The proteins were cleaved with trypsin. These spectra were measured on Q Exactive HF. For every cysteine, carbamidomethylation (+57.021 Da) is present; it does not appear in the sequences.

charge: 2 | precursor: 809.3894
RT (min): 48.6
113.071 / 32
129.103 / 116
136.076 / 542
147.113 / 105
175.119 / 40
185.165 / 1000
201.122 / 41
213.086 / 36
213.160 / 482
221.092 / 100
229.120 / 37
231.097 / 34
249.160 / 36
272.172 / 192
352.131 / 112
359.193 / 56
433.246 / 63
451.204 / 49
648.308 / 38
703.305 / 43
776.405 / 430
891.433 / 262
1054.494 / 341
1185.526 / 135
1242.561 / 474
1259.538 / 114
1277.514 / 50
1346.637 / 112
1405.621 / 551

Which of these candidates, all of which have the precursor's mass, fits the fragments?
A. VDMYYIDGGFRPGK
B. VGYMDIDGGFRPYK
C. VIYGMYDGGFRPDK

Option C: VIYGMYDGGFRPDK.

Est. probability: 99%
What each peak is: 185.165 = a2 | 1405.621 = y12 | 136.076 = Y immonium | 213.160 = b2 | 1242.561 = y11 | 776.405 = y7 | 1054.494 = y9 | 891.433 = y8 | 1185.526 = y10 | 129.103 = y1-H2O | 352.131 = int(YGM) | 147.113 = y1 | 221.092 = int(YG) | 433.246 = b4 | 359.193 = y3 | 213.086 = int(PD)